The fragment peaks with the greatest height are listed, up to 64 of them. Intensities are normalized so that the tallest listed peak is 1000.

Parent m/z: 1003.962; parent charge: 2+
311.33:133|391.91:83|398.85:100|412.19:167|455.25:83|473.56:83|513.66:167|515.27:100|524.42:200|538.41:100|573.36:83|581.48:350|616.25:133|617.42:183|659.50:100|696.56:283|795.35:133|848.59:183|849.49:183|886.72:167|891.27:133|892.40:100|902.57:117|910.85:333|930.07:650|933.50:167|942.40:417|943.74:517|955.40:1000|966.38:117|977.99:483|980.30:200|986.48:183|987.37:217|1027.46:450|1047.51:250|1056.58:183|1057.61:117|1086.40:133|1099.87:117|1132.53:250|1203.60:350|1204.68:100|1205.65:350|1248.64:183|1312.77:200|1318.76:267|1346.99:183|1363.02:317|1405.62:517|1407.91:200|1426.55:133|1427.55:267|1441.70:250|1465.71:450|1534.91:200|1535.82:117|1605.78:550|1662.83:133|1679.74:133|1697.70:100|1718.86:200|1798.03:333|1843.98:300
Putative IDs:
- WSQSLSDM[Oxidation]NFVDGTIYK | 0.99
PTMs: oxidation on M8
Chemical formula: C89H131N21O30S
Monoisotopic mass: 2005.9091 Da
Matched intensity: 34%
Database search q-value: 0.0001
Measured neutral mass: 2005.909 Da
Order taken from the database: S2-Q3, S4-L5, T14-I15, Y16-K17
Peak assignments:
311.33:133 n/a|391.91:83 n/a|398.85:100 n/a|412.19:167 n/a|455.25:83 n/a|473.56:83 n/a|513.66:167 n/a|515.27:100 n/a|524.42:200 y4+|538.41:100 n/a|573.36:83 n/a|581.48:350 y5+|616.25:133 n/a|617.42:183 n/a|659.50:100 n/a|696.56:283 y6+|795.35:133 y7+|848.59:183 n/a|849.49:183 n/a|886.72:167 n/a|891.27:133 n/a|892.40:100 n/a|902.57:117 n/a|910.85:333 y16++|930.07:650 n/a|933.50:167 b8-H2O+|942.40:417 y8+|943.74:517 n/a|955.40:1000 n/a|966.38:117 n/a|977.99:483 n/a|980.30:200 n/a|986.48:183 n/a|987.37:217 n/a|1027.46:450 n/a|1047.51:250 b9-H2O+|1056.58:183 y9+|1057.61:117 y9+ M+1|1086.40:133 n/a|1099.87:117 n/a|1132.53:250 n/a|1203.60:350 y10+|1204.68:100 y10+ M+1|1205.65:350 n/a|1248.64:183 n/a|1312.77:200 n/a|1318.76:267 y11+|1346.99:183 n/a|1363.02:317 n/a|1405.62:517 y12+|1407.91:200 n/a|1426.55:133 b12+|1427.55:267 n/a|1441.70:250 n/a|1465.71:450 b13-H2O+|1534.91:200 n/a|1535.82:117 n/a|1605.78:550 y14+|1662.83:133 n/a|1679.74:133 b15-H2O+|1697.70:100 b15+|1718.86:200 n/a|1798.03:333 n/a|1843.98:300 n/a

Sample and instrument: Species listed for the study: Bathymodiolus thermophilus and Bathymodiolus azoricus. Conditions of this sample: material: gill tissue. The peptides come from proteins digested with trypsin. Fragments were measured at unit resolution, so match them within 0.5 m/z.